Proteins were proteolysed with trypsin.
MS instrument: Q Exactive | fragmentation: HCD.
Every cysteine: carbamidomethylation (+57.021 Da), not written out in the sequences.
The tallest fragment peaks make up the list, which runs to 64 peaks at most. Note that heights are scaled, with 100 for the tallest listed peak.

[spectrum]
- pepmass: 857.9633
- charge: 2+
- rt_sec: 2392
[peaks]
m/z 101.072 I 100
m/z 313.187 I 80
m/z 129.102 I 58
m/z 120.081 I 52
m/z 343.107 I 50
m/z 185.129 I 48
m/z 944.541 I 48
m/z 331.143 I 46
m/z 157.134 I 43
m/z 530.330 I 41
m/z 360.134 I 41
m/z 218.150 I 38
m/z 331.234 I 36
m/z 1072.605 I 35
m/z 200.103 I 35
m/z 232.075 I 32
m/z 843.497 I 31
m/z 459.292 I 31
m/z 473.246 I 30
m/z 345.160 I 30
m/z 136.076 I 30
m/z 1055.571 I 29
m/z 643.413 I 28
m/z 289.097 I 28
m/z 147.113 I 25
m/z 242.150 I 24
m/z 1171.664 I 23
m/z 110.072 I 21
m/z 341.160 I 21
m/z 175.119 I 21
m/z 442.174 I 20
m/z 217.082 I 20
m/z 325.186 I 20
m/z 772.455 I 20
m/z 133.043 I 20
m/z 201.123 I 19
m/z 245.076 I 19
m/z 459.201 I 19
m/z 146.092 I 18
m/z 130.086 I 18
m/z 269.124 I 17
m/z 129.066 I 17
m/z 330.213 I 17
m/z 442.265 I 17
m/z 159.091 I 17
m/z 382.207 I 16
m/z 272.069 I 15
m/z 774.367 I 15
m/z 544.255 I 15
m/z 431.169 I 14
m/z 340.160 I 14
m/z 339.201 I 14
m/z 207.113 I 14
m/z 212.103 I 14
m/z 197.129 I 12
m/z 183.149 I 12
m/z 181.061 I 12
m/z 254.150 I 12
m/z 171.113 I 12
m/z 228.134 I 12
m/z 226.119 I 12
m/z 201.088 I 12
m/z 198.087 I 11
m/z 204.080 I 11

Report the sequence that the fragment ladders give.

The precursor m/z of 857.9633 at charge 2+ translates to a neutral mass of 1713.912 Da.

y series, C-terminal residue first, counted from water plus a proton (19.018):
y1 147.113: +128.095 = K
y2 218.150: +71.037 = A
y3 331.234: +113.084 = L/I
y4 459.292: +128.058 = Q
y5 530.330: +71.038 = A
y6 643.413: +113.083 = L/I
y7 772.455: +129.042 = E
y8 843.497: +71.042 = A
y9 944.541: +101.044 = T
y10 1072.605: +128.064 = Q
y11 1171.664: +99.059 = V
Subtract the last y ion from the whole peptide (MH+): 543.26 = a gap that this step does not resolve

The b series goes from the N-terminus, and its starting value is a proton (1.007):
b2 185.129: +184.122 = perhaps A + L/I (order unknown)
b3 313.187: +128.058 = Q
b5 544.255: +231.068 = perhaps A + C(+57.02) (order unknown)

Putting the steps together: [184.122]Q[231.068]VQTAELAQLAK. This is not a full sequence. Mass does not tell L from I, so L stands for either.

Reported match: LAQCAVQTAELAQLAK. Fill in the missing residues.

LA accounts for the 184.122 gap (calc. 184.121).
C(+57.02)A accounts for the 231.068 gap (calc. 231.068).
Whole peptide: calculated 1713.908 Da, measured 1713.912.

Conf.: 0.99
Peak assignments:
* 147.113 = y1
* 218.150 = y2
* 331.234 = y3
* 459.292 = y4
* 530.330 = y5
* 643.413 = y6
* 772.455 = y7
* 843.497 = y8
* 944.541 = y9
* 1072.605 = y10
* 1171.664 = y11
* 185.129 = b2
* 313.187 = b3
* 544.255 = b5
* 129.102 = y1-18
* 130.086 = y1-17
* 201.123 = y2-17
* 442.265 = y4-17
* 1055.571 = y10-17
* 157.134 = a2
* 331.143 = internal-CAV
* 360.134 = internal-AQC
* 431.169 = internal-AQCA
* 459.201 = internal-QCAV
* 101.072 = Imm-Q
* 133.043 = Imm-C(cam)